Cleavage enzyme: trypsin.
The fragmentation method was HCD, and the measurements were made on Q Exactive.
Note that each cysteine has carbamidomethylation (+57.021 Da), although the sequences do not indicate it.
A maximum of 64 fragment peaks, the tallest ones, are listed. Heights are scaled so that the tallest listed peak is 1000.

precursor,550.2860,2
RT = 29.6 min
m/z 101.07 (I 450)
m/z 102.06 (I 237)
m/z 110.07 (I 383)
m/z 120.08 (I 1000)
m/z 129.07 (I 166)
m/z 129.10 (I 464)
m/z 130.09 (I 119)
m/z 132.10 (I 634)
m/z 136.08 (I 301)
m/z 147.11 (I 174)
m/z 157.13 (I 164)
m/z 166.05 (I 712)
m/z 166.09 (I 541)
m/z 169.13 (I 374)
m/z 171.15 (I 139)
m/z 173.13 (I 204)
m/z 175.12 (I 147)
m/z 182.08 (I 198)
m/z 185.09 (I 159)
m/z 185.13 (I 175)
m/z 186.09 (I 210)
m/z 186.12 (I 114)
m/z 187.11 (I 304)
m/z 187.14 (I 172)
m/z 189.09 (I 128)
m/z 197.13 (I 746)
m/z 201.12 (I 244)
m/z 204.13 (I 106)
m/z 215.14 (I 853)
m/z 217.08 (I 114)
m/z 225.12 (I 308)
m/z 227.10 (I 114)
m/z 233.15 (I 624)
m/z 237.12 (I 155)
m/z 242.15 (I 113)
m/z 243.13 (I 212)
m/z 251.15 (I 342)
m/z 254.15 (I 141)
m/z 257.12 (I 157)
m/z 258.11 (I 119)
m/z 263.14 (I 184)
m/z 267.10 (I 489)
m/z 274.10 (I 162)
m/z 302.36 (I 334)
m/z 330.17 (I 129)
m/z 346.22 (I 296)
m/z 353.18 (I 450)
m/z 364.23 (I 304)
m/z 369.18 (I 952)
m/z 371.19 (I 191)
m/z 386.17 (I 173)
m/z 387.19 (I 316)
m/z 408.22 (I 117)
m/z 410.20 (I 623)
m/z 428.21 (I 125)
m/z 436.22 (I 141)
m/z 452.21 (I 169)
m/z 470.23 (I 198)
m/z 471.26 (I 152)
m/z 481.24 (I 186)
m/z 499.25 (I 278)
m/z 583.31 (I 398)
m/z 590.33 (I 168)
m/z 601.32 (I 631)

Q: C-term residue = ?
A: Leucine or isoleucine, L/I.

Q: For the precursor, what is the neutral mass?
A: From (m/z − 1.00728) × 2 we get 1098.557 Da.

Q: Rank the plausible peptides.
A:
* EIQGAPVGDTL	almost certain, 99%

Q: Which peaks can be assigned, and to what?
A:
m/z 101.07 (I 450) imm. Q
m/z 102.06 (I 237) a1
m/z 110.07 (I 383) ?
m/z 120.08 (I 1000) ?
m/z 129.07 (I 166) ?
m/z 129.10 (I 464) ?
m/z 130.09 (I 119) ?
m/z 132.10 (I 634) y1
m/z 136.08 (I 301) ?
m/z 147.11 (I 174) ?
m/z 157.13 (I 164) ?
m/z 166.05 (I 712) ?
m/z 166.09 (I 541) ?
m/z 169.13 (I 374) ?
m/z 171.15 (I 139) ?
m/z 173.13 (I 204) ?
m/z 175.12 (I 147) ?
m/z 182.08 (I 198) ?
m/z 185.09 (I 159) ?
m/z 185.13 (I 175) ?
m/z 186.09 (I 210) ?
m/z 186.12 (I 114) ?
m/z 187.11 (I 304) ?
m/z 187.14 (I 172) ?
m/z 189.09 (I 128) ?
m/z 197.13 (I 746) ?
m/z 201.12 (I 244) ?
m/z 204.13 (I 106) ?
m/z 215.14 (I 853) a2
m/z 217.08 (I 114) ?
m/z 225.12 (I 308) b2-H2O
m/z 227.10 (I 114) ?
m/z 233.15 (I 624) y2
m/z 237.12 (I 155) ?
m/z 242.15 (I 113) ?
m/z 243.13 (I 212) b2
m/z 251.15 (I 342) ?
m/z 254.15 (I 141) internal-PVG
m/z 257.12 (I 157) internal-QGA
m/z 258.11 (I 119) ?
m/z 263.14 (I 184) ?
m/z 267.10 (I 489) ?
m/z 274.10 (I 162) internal-GDT
m/z 302.36 (I 334) ?
m/z 330.17 (I 129) y3-H2O
m/z 346.22 (I 296) ?
m/z 353.18 (I 450) b3-H2O
m/z 364.23 (I 304) ?
m/z 369.18 (I 952) internal-PVGD
m/z 371.19 (I 191) b3
m/z 386.17 (I 173) ?
m/z 387.19 (I 316) y4-H2O
m/z 408.22 (I 117) ?
m/z 410.20 (I 623) b4-H2O
m/z 428.21 (I 125) b4
m/z 436.22 (I 141) ?
m/z 452.21 (I 169) ?
m/z 470.23 (I 198) internal-PVGDT
m/z 471.26 (I 152) a5
m/z 481.24 (I 186) b5-H2O
m/z 499.25 (I 278) b5
m/z 583.31 (I 398) y6-H2O
m/z 590.33 (I 168) ?
m/z 601.32 (I 631) y6

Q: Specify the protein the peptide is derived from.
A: Elongation factor 4 (lepA, Q5ZUD2), residues 276 to 286.

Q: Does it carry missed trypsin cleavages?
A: None were missed.

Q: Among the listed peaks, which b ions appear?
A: b2, b3, b4 and b5.

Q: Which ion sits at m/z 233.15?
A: Ion: y2. m/z: 233.15. Corresponds to the last 2 residues (TL), charge 1+.